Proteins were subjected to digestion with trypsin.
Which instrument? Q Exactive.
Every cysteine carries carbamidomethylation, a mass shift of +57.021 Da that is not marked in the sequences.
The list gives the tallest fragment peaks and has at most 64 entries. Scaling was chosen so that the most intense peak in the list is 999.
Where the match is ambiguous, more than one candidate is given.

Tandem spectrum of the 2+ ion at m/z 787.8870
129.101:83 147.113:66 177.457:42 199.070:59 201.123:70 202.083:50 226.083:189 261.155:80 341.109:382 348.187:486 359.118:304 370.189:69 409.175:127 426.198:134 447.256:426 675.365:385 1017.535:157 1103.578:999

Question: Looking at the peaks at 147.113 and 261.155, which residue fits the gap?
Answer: The gap equals 114.042 and corresponds to asparagine (N), which has a residue mass of 114.043.

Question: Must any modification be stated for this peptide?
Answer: No reportable modification.

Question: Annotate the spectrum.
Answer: y1 = 147.11; y2 = 261.16; y3 = 348.19; y4 = 447.26; y6 = 675.37; y10 = 1103.58; b3 = 359.12; y1-H2O = 129.10; b2-H2O = 226.08; b3-H2O = 341.11; internal-IS = 201.12; internal-SN = 202.08

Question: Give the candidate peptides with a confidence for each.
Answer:
  ENDISNNIDIVSNK (0.99)

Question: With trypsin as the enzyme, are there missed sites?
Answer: No, none.